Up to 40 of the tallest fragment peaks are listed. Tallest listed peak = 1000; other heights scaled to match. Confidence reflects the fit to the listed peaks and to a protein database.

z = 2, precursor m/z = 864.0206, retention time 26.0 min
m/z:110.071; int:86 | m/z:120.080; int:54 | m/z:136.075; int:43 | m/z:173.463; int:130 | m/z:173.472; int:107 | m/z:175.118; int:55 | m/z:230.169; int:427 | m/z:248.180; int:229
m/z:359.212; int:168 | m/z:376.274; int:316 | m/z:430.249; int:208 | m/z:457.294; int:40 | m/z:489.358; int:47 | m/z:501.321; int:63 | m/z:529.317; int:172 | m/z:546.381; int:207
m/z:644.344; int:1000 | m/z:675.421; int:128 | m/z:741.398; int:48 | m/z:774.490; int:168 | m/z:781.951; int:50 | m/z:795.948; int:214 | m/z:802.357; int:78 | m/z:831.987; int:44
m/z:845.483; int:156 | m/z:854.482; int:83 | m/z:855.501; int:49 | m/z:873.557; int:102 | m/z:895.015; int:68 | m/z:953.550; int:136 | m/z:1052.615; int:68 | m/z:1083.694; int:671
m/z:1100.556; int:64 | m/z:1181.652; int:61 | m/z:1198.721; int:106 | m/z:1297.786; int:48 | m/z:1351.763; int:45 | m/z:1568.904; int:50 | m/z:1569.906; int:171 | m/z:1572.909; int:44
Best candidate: (+229.16)-EAVDPIVVEGIK(+229.16)
P(correct): 99%
Calculated monoisotopic mass: 1726.0282 Da
Precursor error: -0.9 ppm
Bond coverage: 11 of 11
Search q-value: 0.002
From protein: Putative cytoplasm protein (CTHT_0039900, G0S8P8)
Peptide ends: one end was not made by the enzyme
Peak annotations: 376.274: y1, 489.358: y2, 546.381: y3, 675.421: y4, 774.490: y5, 873.557: y6, 1083.694: y8, 1198.721: y9, 1297.786: y10, 359.212: b1, 430.249: b2, 529.317: b3, 644.344: b4, 741.398: b5, 854.482: b6, 953.550: b7, 1052.615: b8, 1181.652: b9, 1351.763: b11, 501.321: a3, 855.501: prec-17^2+, 230.169: tag ion

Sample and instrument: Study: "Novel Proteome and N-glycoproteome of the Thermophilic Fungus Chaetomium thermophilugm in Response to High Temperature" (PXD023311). The sample was sourced from Thermochaetoides thermophila. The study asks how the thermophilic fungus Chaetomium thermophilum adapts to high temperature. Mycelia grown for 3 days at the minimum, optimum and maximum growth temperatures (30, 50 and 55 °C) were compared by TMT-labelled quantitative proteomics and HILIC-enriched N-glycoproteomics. Sample details: strain: CGMCC 3.17990; material: mycelium; medium: CCM medium; time: 3 days growth; temperature: 30, 50 and 55 °C mixed in one TMT set; fraction: 11. Protein digestion was performed with trypsin. These are HCD spectra acquired on Q Exactive Plus.